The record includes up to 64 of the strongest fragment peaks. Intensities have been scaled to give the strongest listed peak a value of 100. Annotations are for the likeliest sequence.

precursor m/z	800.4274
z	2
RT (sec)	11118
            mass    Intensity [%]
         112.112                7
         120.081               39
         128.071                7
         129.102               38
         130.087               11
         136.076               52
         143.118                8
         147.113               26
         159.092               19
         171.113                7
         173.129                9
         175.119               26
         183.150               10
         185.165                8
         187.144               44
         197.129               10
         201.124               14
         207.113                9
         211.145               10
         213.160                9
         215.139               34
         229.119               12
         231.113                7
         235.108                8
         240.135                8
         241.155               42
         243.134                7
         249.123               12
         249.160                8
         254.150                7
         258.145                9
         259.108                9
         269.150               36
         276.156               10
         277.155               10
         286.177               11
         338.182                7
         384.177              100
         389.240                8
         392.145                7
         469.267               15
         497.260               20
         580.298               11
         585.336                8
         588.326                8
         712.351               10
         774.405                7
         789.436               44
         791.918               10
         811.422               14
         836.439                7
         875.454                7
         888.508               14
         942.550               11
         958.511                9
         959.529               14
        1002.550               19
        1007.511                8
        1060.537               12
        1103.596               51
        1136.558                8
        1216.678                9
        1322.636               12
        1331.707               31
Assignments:
mz,ion
147.113,y1
276.156,y2
389.240,y3
789.436,y7
888.508,y8
1002.550,y9
1103.596,y10
1216.678,y11
1331.707,y12
269.150,b2
384.177,b3
497.260,b4
712.351,b6
811.422,b7
129.102,y1-H2O
130.087,y1-NH3
258.145,y2-H2O
580.298,b5-H2O
112.112,a1
241.155,a2
469.267,a4
791.918,precursor-NH3(2+)
187.144,internal IT-CO
197.129,internal IT-H2O
201.124,internal DI-CO
215.139,internal IT
229.119,internal DI
243.134,internal EL
Proposed peptide: [Delta:H(2)C(2)]-IEDITNVGTELIEK
Match confidence: 80%
Not ruled out: none close

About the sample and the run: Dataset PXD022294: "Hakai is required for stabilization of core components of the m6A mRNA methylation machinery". The sample comes from Drosophila melanogaster. Experimental condition: strain: S2R+; material: cells; genotype: control knockdown (lacZ dsRNA). Digestion: trypsin. Fragmentation was carried out by HCD, with Q Exactive Plus as the instrument.